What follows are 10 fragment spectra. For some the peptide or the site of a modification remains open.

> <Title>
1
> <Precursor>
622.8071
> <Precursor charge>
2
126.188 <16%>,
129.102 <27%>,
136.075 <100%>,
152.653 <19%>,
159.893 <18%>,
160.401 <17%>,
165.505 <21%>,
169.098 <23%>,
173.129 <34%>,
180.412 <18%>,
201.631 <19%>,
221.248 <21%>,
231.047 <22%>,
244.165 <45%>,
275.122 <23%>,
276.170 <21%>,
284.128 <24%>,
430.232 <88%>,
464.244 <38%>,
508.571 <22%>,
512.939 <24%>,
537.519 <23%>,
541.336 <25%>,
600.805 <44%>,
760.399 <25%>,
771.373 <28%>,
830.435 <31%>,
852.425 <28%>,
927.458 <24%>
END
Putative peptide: unassigned

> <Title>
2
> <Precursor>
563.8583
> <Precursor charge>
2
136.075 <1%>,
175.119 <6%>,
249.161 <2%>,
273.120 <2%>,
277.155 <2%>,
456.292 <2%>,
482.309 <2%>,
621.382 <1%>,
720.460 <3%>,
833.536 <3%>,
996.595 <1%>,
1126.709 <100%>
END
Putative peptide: LYLVRPLPR
Reliability: 0.90
Elemental formula: C54H91N15O11 | Taxon: Trichoplusia ni
Ion assignments: y1 +R 175.119 | y4 +PLP 482.309 | b2 +LY 277.155 | y5-NH3 621.382 | y6-NH3 720.460 | y7-NH3 833.536 | y8-NH3 996.595 | a2 249.161 | precursor 1126.709 | Imm-Y 136.075

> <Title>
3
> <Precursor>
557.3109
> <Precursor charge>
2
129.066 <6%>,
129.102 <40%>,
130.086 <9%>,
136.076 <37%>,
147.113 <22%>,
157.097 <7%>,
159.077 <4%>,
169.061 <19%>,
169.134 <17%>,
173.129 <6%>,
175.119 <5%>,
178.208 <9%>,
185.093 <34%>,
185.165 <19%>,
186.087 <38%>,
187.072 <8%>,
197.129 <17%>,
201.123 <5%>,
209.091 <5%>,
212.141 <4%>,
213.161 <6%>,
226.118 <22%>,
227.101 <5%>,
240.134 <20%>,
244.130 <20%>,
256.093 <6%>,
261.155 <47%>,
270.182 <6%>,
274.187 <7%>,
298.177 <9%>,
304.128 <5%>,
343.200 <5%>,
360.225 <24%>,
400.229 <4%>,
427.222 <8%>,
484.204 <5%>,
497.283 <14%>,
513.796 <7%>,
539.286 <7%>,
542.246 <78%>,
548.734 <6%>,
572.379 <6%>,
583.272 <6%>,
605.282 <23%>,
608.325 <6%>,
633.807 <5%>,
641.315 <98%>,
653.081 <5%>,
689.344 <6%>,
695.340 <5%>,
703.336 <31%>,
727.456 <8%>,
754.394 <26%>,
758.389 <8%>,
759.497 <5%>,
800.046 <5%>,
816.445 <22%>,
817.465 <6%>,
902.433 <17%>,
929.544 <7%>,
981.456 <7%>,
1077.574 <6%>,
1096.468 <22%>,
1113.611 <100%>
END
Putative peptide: no peptide assigned

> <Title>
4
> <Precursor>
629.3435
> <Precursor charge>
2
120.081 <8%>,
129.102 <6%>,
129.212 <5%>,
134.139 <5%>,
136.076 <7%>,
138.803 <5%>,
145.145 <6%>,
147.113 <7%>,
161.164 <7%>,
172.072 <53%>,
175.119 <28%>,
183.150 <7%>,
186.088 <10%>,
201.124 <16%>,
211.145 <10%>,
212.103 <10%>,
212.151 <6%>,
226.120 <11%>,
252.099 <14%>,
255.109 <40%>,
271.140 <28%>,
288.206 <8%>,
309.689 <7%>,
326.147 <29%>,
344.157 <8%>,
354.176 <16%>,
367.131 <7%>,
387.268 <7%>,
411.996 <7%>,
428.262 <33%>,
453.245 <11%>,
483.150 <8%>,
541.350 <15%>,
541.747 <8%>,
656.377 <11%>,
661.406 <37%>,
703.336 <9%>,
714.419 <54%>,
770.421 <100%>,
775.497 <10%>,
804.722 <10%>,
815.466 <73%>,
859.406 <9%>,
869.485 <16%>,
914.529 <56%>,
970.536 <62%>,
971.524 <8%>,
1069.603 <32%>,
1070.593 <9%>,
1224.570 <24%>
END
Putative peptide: unknown

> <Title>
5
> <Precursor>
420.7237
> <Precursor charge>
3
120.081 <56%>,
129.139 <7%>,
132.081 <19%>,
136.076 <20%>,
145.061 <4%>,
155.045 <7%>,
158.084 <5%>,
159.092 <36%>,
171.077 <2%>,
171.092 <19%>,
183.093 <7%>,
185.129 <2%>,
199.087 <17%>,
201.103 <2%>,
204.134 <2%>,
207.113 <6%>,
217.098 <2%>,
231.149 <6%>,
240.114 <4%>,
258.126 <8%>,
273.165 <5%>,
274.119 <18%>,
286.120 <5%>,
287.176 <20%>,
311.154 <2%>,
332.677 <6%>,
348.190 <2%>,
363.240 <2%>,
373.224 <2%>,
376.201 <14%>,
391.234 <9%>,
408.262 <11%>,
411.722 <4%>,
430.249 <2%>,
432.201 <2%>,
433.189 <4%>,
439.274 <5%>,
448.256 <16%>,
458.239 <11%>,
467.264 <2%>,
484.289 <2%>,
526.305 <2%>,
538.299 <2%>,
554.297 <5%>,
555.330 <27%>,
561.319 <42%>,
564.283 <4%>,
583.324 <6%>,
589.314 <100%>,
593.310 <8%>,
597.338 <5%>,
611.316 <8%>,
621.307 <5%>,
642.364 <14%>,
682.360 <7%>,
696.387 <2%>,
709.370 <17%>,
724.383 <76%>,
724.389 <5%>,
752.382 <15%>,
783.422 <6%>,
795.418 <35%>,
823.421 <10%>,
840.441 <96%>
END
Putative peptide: unknown

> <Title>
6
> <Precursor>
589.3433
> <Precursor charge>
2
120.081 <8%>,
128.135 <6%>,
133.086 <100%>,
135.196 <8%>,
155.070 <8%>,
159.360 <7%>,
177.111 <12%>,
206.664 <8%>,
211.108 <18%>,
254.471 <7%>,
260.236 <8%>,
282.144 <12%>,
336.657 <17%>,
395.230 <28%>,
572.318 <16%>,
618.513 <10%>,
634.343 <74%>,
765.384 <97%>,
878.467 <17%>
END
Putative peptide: [Gln->pyro-Glu]-QVAIVQPQRR
Reliability: 0.55
Alternatives: anything else (prob. 0.45)
Ion assignments: b2 +[Gln->pyro-Glu]-QV 211.108 | b3 +A 282.144 | b4 +I 395.230

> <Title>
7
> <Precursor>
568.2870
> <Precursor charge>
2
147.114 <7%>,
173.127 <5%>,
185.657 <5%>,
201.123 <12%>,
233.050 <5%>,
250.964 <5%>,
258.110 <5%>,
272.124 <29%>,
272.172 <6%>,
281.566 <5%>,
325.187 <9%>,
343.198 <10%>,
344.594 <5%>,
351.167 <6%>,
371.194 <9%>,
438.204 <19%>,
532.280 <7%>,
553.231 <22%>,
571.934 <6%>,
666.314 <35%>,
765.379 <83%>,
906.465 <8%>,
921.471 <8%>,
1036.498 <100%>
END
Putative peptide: unassigned

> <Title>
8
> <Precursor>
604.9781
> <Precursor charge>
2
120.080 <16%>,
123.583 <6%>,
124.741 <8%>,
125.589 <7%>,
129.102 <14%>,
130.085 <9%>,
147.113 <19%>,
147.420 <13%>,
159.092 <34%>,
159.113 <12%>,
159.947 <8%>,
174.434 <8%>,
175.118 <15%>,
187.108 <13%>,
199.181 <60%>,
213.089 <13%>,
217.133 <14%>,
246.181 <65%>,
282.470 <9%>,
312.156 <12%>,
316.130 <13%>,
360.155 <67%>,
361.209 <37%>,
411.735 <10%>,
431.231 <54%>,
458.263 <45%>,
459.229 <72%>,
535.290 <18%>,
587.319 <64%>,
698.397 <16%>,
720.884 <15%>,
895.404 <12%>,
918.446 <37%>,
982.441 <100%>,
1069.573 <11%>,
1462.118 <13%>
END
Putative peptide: not identified

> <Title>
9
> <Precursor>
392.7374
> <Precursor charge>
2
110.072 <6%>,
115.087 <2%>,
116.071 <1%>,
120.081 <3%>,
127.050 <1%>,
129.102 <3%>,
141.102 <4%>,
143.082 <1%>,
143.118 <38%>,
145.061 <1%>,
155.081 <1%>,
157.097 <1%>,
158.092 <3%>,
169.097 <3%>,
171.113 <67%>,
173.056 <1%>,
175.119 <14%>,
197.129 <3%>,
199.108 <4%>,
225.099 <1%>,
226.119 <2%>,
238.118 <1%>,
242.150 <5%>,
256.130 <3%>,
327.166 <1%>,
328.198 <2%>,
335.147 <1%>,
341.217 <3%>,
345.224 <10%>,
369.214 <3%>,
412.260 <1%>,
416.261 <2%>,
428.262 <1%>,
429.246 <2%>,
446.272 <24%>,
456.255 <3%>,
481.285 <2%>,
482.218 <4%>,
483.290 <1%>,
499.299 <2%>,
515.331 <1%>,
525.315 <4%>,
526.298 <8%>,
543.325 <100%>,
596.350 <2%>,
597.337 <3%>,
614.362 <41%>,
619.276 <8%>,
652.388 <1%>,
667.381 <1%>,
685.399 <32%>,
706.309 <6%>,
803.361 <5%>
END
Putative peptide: VAAPTGIR
Reliability: 0.95
Elemental formula: C34H61N11O10
Ion assignments: y1 +R 175.119 | y3 +GI 345.224 | y4 +T 446.272 | y5 +P 543.325 | y6 +A 614.362 | y7 +A 685.399 | b2 +VA 171.113 | b3 +A 242.150 | y1-NH3 158.092 | y3-NH3 328.198 | y4-H2O 428.262 | y4-NH3 429.246 | y5-H2O 525.315 | y5-NH3 526.298 | y6-H2O 596.350 | y6-NH3 597.337 | a2 143.118 | internal AA-CO 115.087 | internal AP-CO 141.102 | internal AA 143.082 | internal AP 169.097 | internal PT 199.108 | internal PTG-H2O 238.118 | internal PTG 256.130 | internal APTG 327.166 | internal PTGI 369.214

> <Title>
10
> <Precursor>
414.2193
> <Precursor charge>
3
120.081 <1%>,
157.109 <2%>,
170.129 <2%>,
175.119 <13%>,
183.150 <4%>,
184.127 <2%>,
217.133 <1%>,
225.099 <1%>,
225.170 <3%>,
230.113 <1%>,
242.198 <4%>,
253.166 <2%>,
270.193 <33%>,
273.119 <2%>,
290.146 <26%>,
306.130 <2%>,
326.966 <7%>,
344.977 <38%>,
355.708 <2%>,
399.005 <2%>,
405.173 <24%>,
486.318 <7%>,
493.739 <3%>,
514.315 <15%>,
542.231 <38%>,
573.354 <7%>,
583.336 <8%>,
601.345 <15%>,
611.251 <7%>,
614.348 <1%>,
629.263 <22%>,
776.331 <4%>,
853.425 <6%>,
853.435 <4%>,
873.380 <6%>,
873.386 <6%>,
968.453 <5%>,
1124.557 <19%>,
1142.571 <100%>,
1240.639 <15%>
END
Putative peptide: unidentified

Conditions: Organisms in this study: Spodoptera frugiperda and Trichoplusia ni. The digestion used trypsin. The peak lists were processed by MaxQuant, which moves fragments of known charge to their 1+ m/z.